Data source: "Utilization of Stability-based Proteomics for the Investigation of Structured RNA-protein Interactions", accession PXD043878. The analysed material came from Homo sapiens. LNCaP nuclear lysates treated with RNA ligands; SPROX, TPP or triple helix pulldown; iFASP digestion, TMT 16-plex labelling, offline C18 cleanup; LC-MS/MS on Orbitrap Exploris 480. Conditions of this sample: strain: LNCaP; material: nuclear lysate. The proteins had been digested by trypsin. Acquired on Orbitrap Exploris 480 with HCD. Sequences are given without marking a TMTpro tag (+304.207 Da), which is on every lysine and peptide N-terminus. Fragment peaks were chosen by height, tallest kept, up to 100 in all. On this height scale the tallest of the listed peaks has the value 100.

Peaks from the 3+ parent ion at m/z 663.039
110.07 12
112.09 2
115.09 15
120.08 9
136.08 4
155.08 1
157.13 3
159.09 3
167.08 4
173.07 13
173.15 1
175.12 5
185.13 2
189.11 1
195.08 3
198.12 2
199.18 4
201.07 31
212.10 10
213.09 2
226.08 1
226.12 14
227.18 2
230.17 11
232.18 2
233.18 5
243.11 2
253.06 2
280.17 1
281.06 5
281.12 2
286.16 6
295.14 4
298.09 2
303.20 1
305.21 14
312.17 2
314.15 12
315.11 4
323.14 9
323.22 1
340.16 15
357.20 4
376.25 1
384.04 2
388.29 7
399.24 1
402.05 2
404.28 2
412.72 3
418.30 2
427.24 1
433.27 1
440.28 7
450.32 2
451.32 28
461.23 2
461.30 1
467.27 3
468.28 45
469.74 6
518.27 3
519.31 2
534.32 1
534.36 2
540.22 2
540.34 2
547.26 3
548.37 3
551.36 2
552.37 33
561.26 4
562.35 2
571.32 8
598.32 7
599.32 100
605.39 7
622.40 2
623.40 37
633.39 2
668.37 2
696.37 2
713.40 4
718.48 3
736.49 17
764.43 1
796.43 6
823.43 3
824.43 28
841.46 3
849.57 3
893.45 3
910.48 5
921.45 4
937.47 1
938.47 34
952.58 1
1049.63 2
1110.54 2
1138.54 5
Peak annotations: 136.08 -> imm Y; 157.13 -> internal IA-CO; 173.07 -> internal PC-CO; 185.13 -> internal IA; 198.12 -> internal PQ-CO; 199.18 -> internal II-CO; 201.07 -> internal PC; 212.10 -> internal NP; 226.12 -> internal PQ; 227.18 -> internal II; 243.11 -> internal QN; 303.20 -> y(3)-H2O^2; 305.21 -> intact tag; 314.15 -> internal PCI; 315.11 -> internal NPC; 340.16 -> internal PQN; 427.24 -> internal PCII; 440.28 -> a(1); 451.32 -> y(1); 468.28 -> b(1); 534.36 -> y(2)-H2O; 540.22 -> internal PQNPC; 552.37 -> y(2); 571.32 -> a(2); 599.32 -> b(2); 605.39 -> y(3)-H2O; 623.40 -> y(3); 668.37 -> a(3); 696.37 -> b(3); 718.48 -> y(4)-H2O; 736.49 -> y(4); 796.43 -> a(4); 824.43 -> b(4); 849.57 -> y(5); 910.48 -> a(5); 921.45 -> b(5)-NH3; 938.47 -> b(5); 952.58 -> y(6); 1049.63 -> y(7); 1110.54 -> a(7); 1138.54 -> b(7)
Hits:
#1 YMPQNPCIIATK (99%)
Modifications: only the fixed ones | Protein: Histone-binding protein RBBP4 (RBBP4, Q09028) | Protein's organism: Homo sapiens | Order taken from the database: none